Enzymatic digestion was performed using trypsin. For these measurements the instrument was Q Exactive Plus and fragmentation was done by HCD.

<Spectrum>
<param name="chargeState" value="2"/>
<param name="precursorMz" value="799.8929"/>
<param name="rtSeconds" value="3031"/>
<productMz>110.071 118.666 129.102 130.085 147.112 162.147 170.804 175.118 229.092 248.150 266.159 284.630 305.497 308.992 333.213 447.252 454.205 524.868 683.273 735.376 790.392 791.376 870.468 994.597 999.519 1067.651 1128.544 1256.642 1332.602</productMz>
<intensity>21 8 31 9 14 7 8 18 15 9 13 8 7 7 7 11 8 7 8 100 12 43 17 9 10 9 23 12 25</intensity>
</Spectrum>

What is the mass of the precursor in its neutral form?
1597.771 Da, obtained as 2 × (m/z − 1.00728).

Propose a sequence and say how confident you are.
1. NNNKEEFYLNSVK (confidence 0.99)

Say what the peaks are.
ion	m/z
y1	147.112
y3	333.213
y4	447.252
y7	870.468
y8	999.519
y9	1128.544
y10	1256.642
b2	229.092
y1-H2O	129.102
y1-NH3	130.085
b4-NH3	454.205
prec-NH3 2+	791.376

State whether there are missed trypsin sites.
The chain stayed uncut after K4, which makes 1.